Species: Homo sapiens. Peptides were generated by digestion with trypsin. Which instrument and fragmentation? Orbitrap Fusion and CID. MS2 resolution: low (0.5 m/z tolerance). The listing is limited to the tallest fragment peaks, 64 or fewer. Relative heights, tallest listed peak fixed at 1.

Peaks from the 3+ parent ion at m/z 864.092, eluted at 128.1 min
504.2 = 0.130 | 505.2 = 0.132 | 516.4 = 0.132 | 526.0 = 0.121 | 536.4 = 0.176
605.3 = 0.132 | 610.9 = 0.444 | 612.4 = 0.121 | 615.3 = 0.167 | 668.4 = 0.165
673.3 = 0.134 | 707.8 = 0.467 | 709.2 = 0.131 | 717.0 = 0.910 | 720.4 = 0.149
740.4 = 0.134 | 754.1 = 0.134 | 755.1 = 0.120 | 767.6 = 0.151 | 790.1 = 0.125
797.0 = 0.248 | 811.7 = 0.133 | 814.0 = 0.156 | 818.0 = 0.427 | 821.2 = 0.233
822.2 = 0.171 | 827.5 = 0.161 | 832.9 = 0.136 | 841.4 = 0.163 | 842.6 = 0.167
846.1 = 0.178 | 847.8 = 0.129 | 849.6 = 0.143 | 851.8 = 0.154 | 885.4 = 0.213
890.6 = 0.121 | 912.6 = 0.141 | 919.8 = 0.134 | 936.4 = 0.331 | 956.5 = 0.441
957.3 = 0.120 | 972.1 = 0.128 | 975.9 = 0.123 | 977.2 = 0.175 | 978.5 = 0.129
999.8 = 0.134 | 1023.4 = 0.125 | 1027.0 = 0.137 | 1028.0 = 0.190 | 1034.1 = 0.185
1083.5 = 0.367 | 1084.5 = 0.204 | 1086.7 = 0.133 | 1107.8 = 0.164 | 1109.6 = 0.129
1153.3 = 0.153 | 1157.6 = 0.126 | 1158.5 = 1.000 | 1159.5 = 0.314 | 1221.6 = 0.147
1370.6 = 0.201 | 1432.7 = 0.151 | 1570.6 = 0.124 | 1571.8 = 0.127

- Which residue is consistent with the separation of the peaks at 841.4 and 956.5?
  That is a gap of 115.1, so it matches aspartate (D) (residue mass 115.0).

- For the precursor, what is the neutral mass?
  It comes to 2589.254 Da, via (m/z − 1.00728) × 3.

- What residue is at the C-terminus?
  Arginine, R.

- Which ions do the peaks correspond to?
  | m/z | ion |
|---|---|
| 536.4 | y4 |
| 720.4 | y6 |
| 936.4 | y8 |
| 1083.5 | y9 |
| 610.9 | y10(2+) |
| 668.4 | y11(2+) |
| 1432.7 | y12 |
| 717.0 | y12(2+) |
| 818.0 | y14(2+) |
| 615.3 | b4 |
| 841.4 | b6 |
| 956.5 | b7 |
| 1158.5 | b9 |
| 1370.6 | b11 |
| 885.4 | b14(2+) |
| 1028.0 | b17(2+) |
| 707.8 | y12-H2O(2+) |
| 957.3 | b7+i |
| 1159.5 | b9+i |

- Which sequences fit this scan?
  (tmt)-GLNTPEDSDPDHFDTAILFTR (99%)

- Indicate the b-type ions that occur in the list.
  b4, b6, b7, b9, b11, b14 and b17.

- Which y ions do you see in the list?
  y4, y6, y8, y9, y10, y11, y12 and y14.

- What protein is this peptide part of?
  A disintegrin and metalloproteinase with thrombospondin motifs 4 (ADAMTS4, O75173), residues 298 to 318.